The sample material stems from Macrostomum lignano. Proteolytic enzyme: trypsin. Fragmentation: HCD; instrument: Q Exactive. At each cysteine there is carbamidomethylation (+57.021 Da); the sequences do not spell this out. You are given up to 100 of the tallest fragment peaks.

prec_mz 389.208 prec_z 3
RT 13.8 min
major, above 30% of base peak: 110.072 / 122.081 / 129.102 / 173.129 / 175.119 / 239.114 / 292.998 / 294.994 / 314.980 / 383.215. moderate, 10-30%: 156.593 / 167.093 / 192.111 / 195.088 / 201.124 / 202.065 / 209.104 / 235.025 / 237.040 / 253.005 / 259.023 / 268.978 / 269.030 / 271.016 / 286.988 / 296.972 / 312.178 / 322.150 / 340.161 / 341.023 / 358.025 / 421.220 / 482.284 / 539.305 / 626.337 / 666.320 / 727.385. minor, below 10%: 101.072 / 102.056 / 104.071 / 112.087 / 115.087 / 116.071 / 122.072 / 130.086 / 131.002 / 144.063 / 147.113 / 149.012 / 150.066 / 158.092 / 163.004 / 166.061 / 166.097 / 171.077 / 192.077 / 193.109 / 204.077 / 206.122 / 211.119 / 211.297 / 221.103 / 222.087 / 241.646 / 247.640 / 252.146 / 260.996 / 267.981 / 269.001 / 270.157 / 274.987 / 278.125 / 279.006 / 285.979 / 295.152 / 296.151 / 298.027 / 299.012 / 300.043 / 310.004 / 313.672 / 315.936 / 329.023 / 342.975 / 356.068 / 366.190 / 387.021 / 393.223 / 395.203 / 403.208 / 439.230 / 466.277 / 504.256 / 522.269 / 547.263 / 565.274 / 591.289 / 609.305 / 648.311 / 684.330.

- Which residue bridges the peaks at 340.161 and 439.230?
  That is a gap of 99.069, so it matches valine (V) (residue mass 99.068).

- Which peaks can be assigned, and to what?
  y3 (383.215), y1 (175.119), b2 (239.114), H immonium (110.072), y2 (312.178), y5 (539.305), y7 (727.385), y6 (626.337), b3 (340.161), y2^2 (156.593), y3^2 (192.111), y4 (482.284), b7-H2O (666.320), b4-H2O (421.220), b3-H2O (322.150), b5-H2O (522.269), b4 (439.230), y2-NH3 (295.152), y3-NH3 (366.190), y1-NH3 (158.092), a2 (211.119), b7 (684.330), b2-H2O (221.103), y4^2 (241.646), y5^2 (270.157), R-NH3 immonium (112.087), y6^2 (313.672), b6-H2O (609.305)

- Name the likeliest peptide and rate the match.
  THTVTSGVAHR, 0.99

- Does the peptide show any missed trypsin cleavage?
  No site was missed.